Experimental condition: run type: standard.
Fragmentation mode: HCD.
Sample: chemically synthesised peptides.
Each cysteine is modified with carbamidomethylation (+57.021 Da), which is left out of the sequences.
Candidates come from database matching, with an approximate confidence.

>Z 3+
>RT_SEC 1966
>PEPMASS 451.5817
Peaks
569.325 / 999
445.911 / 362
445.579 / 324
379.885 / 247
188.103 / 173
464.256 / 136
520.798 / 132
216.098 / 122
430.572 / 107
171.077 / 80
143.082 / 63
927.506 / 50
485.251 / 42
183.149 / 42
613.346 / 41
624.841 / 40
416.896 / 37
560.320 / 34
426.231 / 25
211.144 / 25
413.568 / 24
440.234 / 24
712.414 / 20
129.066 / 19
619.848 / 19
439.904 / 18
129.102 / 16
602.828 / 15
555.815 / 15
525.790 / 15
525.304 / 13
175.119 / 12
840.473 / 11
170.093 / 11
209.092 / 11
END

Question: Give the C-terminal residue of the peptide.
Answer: Arginine [R].

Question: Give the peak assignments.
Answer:
y1 +R 175.119
y3 +FY 485.251
y4 +K 613.346
y5 +V 712.414
y6 +Q 840.473
y7 +S 927.506
y7 2+ 464.256
y8 2+ +L 520.798
y9 2+ +P 569.325
y9 3+ 379.885
y10 2+ +T 619.848
y10 3+ 413.568
b2 +NT 216.098
b4 +PL 426.231
y9-H2O 2+ 560.320
a2 188.103
prec-H2O 3+ 445.579
prec-NH3 3+ 445.911
internal PL-CO 183.149
internal PL 211.144
internal PLSQV 525.304

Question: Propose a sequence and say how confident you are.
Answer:
1. NTPLSQVKFYR, 0.99